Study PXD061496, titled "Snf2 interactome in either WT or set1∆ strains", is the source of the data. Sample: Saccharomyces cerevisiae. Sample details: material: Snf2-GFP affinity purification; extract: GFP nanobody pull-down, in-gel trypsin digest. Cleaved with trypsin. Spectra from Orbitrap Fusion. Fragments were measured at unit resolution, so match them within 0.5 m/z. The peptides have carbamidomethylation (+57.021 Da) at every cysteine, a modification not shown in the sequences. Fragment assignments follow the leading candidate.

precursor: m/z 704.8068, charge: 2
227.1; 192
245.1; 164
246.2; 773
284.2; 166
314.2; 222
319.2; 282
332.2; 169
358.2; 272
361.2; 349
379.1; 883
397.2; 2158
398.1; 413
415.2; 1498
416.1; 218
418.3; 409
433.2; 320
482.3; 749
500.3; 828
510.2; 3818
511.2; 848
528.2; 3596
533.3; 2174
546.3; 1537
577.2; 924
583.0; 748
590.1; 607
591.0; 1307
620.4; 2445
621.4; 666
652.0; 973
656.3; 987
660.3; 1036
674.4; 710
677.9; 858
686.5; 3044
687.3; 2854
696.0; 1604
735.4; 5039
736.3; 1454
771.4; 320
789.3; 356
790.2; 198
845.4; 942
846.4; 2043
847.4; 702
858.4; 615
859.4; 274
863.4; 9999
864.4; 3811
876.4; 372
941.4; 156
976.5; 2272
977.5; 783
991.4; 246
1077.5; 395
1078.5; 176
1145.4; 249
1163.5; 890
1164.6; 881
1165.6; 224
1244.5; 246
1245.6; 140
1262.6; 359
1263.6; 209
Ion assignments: 227.1 [b2-H2O]; 245.1 [b2]; 246.2 [y2]; 314.2 [b3-H2O]; 332.2 [b3]; 361.2 [y3]; 415.2 [b4-H2O]; 418.3 [y4]; 433.2 [b4]; 528.2 [b5-H2O]; 533.3 [y5]; 546.3 [b5]; 583.0 [y11²⁺]; 620.4 [y6]; 621.4 [y6 13C]; 656.3 [b6-H2O]; 674.4 [b6]; 696.0 [precursor-H2O²⁺]; 735.4 [y7]; 736.3 [y7 13C]; 771.4 [b7-H2O]; 789.3 [b7]; 790.2 [b7 13C]; 845.4 [y8-H2O]; 846.4 [y8-NH3]; 847.4 [y8-NH3 13C]; 858.4 [b8-H2O]; 863.4 [y8]; 864.4 [y8 13C]; 876.4 [b8]; 976.5 [y9]; 977.5 [y9 13C]; 991.4 [b9]; 1077.5 [y10]; 1078.5 [y10 13C]; 1145.4 [b11-H2O]; 1163.5 [b11]; 1164.6 [y11]; 1165.6 [y11 13C]; 1244.5 [b12-H2O]
Call: EDSTIQDSN[+0.9840]GDVK 99%
Mods: deamidation on N9
Explained intensity: 68%
Backbone bonds with an ion: 10 of 12
Protein match: SWI/SNF complex subunit SWI3 (SWI3, P32591)
Organism: Saccharomyces cerevisiae
Residues whose order the peaks leave open: E1-D2, V12-K13